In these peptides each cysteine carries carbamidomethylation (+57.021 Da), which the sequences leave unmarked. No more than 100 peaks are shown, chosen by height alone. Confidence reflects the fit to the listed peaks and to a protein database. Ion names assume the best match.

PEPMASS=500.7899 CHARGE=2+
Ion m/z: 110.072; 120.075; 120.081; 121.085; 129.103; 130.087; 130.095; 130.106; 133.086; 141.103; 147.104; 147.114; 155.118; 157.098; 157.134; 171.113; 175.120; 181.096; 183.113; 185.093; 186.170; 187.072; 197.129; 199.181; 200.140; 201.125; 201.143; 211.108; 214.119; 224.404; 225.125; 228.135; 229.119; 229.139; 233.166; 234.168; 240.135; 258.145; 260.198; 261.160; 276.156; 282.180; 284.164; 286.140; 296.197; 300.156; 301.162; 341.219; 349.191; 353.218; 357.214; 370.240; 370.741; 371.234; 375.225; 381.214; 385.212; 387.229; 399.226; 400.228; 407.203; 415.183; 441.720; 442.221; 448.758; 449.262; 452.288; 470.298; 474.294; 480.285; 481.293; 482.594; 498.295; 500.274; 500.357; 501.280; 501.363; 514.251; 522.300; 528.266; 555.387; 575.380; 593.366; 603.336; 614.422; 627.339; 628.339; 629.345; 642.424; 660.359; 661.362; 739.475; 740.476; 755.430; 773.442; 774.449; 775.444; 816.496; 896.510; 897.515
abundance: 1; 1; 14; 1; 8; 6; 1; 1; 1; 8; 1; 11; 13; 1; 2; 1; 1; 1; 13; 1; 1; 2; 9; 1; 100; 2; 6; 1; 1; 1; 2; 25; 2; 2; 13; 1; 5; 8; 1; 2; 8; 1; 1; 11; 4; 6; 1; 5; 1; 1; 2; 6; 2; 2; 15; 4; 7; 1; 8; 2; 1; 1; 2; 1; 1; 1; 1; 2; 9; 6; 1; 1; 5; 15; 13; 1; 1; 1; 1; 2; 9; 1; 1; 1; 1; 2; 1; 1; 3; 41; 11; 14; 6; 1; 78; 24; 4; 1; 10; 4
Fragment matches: 147.114: y1, 276.156: y2, 375.225: y3, 474.294: y4, 603.336: y5, 660.359: y6, 773.442: y7, 387.229: y7^2, 228.135: b2, 341.219: b3, 129.103: y1-H2O, 130.087: y1-NH3, 258.145: y2-H2O, 357.214: y3-H2O, 755.430: y7-H2O, 211.108: b2-NH3, 381.214: b4-NH3, 200.140: a2, 171.113: internal-LG, 187.072: internal-GE, 201.125: internal-EV-CO, 229.119: internal-EV, 286.140: internal-GEV, 300.156: internal-LGE, 385.212: internal-GEVV, 399.226: internal-LGEV, 130.106: y1-H2O 13C, 201.143: a2 13C, 229.139: b2 13C, 301.162: internal-LGE 13C, 400.228: internal-LGEV 13C, 661.362: y6 13C, 774.449: y7 13C
Proposed peptide: NILGEVVEK
Confidence in the match: 0.99
Calculated mass: 999.5601 Da; Precursor mass error: +5.2 ppm; From protein: Beta-adducin (ADD2, P35612); Protein positions: 189-197; Observed mass: 999.565 Da; Order not shown by the fragments: N1-I2

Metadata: Sample: Homo sapiens. These are HCD spectra.